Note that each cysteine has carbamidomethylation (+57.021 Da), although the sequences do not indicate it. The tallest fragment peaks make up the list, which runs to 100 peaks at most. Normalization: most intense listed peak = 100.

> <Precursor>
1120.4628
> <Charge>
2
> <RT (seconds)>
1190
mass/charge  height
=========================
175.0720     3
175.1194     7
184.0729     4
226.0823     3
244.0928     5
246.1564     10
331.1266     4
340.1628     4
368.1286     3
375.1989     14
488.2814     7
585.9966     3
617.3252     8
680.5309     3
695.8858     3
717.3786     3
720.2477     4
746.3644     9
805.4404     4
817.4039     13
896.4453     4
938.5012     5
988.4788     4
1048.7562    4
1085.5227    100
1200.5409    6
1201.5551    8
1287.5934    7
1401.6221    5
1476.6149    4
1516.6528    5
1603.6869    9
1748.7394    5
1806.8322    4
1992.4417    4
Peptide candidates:
1) SSSSSGGSSDNSDPGNAEEIEAR [confident, 99%]
Chemical formula: C84H134N28O44
Calculated monoisotopic mass: 2238.9109 Da
Backbone bonds with an ion: 15 of 22
Order taken from the database: S3-S8, G15-N16
Identified fragments: b2 = 175.0720; y1 = 175.1194; b3-H2O = 244.0928; y2 = 246.1564; b4-H2O = 331.1266; internal PGNA = 340.1628; y3 = 375.1989; y4 = 488.2814; y5 = 617.3252; y6 = 746.3644; y7 = 817.4039; y9 = 988.4788; y10 = 1085.5227; y11 = 1200.5409; y12 = 1287.5934; y13 = 1401.6221; y14 = 1516.6528; y15 = 1603.6869

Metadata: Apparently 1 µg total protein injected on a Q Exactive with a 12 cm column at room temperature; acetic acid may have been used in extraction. Proteins were cut into peptides with trypsin. Ion dissociation was performed by HCD.